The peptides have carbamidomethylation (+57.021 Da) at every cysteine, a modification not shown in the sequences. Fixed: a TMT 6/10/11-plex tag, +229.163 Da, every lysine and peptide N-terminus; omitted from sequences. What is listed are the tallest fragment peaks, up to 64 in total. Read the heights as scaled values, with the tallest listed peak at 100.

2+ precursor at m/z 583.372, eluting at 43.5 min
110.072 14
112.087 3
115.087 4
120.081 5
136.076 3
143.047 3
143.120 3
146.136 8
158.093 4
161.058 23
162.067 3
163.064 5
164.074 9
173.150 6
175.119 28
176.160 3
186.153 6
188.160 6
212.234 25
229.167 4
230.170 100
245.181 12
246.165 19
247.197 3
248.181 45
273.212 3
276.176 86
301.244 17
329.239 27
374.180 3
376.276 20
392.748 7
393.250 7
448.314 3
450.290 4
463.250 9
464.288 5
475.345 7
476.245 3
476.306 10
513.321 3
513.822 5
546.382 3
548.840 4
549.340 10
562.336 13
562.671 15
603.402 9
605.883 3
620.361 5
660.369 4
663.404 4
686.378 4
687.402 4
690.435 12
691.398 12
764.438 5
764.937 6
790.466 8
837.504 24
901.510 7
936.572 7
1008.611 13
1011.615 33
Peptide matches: {"VFSGAVK": "99%"}
Calculated mass: 1164.7272 Da
Bonds covered: 6 of 6
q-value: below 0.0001
Residues the ladder does not order: none
Peaks accounted for:
120.081	imm F
230.170	tag ion
301.244	a1
329.239	b1
376.276	y1
448.314	a2
475.345	y2
476.306	b2
546.382	y3
603.402	y4
620.361	b4
663.404	a5
690.435	y5
691.398	b5
790.466	b6
837.504	y6

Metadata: Sample source (organism): Synechococcus elongatus PCC 7942 = FACHB-805. The sample: strain: PCC 7942; method: TMT labelling, nanoLC-MS/MS Q Exactive HF-X, HCD DDA; mixed conditions: uninduced, 2 h induced, 4 h induced degron system (3 replicates each). The sample was digested using trypsin.